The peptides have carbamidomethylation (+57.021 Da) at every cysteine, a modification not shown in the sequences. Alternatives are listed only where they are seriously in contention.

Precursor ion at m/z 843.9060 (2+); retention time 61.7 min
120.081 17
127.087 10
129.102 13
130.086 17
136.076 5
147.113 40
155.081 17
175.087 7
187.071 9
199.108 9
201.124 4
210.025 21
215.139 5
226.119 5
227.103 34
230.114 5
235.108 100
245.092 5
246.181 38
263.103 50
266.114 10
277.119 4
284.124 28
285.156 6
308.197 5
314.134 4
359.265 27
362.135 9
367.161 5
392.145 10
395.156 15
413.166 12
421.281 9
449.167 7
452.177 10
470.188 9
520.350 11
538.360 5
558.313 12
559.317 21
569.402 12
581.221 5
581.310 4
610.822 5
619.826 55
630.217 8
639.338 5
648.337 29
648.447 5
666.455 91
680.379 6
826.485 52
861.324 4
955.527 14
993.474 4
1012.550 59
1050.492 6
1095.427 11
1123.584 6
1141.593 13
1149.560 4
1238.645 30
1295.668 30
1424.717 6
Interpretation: DFEGPEGECPPLLVK
Estimated confidence: 99%
Also possible: none
Modifications: only the fixed ones
Calculated mass: 1685.7971 Da
Source protein: Peptidase S9 prolyl oligopeptidase catalytic domain-containing protein (PLOB_00029391, A0ABN8NVU3)
Protein's organism: Porites lobata
Order not shown by the fragments: D1-F2, P11-L12
Peak labels: 147.113 -> y1 | 246.181 -> y2 | 359.265 -> y3 | 569.402 -> y5 | 666.455 -> y6 | 826.485 -> y7 | 955.527 -> y8 | 1012.550 -> y9 | 1141.593 -> y10 | 1238.645 -> y11 | 619.826 -> y11++ | 1295.668 -> y12 | 648.337 -> y12++ | 1424.717 -> y13 | 263.103 -> b2 | 392.145 -> b3 | 449.167 -> b4 | 861.324 -> b8 | 129.102 -> y1-H2O | 130.086 -> y1-NH3 | 1123.584 -> y10-H2O | 610.822 -> y11-H2O++ | 639.338 -> y12-H2O++ | 245.092 -> b2-H2O | 235.108 -> a2 | 127.087 -> int(GP-CO) | 155.081 -> int(GP) | 187.071 -> int(EG) | 199.108 -> int(PE-CO) | 227.103 -> int(PE) | 266.114 -> int(EGP-H2O) | 277.119 -> int(FE) | 284.124 -> int(EGP) | 308.197 -> int(PPL) | 413.166 -> int(EGPE) | 421.281 -> int(PPLL) | 520.350 -> int(PPLLV) | 120.081 -> immonium F

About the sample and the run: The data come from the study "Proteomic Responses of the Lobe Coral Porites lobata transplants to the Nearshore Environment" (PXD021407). Species: Porites lobata. Sample details: material: coral fragment; extract: host S9 post-mitochondrial protein fraction, tryptic digest. Proteolysis: trypsin. The instrument in this experiment was Q Exactive; ions were fragmented by HCD.